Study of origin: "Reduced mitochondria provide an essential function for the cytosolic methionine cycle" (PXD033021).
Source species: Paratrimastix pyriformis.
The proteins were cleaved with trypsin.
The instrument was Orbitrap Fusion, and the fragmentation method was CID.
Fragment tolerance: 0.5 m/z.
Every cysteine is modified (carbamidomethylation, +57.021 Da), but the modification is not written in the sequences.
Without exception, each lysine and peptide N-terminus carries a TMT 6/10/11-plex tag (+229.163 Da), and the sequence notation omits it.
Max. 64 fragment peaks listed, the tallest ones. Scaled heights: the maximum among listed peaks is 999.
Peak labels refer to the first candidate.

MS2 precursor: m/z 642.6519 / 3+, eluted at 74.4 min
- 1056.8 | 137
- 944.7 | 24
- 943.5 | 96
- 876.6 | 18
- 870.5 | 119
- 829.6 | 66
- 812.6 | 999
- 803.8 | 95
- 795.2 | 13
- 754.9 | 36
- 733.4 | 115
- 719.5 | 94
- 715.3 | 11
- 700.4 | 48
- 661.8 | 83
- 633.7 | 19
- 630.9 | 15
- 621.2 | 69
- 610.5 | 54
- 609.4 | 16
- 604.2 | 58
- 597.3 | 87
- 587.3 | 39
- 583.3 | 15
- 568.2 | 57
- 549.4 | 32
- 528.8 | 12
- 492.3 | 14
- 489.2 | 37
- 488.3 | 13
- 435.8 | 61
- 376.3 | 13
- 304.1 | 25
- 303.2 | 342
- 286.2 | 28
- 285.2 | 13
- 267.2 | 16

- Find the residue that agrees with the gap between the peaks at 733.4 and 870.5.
  Spacing 137.1 -> histidine (H), residue mass 137.1.

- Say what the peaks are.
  [(303.2, "y(2) +QR"), (489.2, "y(4) +AD"), (604.2, "y(5) +D"), (733.4, "y(6) +E"), (870.5, "y(7) +H"), (435.8, "y(7)²⁺"), (549.4, "y(9)²⁺ +NI"), (700.4, "b(4)"), (829.6, "b(5) +E"), (943.5, "b(6) +N"), (1056.8, "b(7) +I"), (597.3, "b(8)²⁺ +H"), (719.5, "b(10)²⁺ +ED"), (754.9, "b(11)²⁺ +A"), (812.6, "b(12)²⁺ +D"), (286.2, "y(2)-NH3"), (803.8, "b(12)-H2O²⁺ or b(12)-NH3²⁺")]

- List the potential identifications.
  EEVLENIHEDADQR (firm, 99%)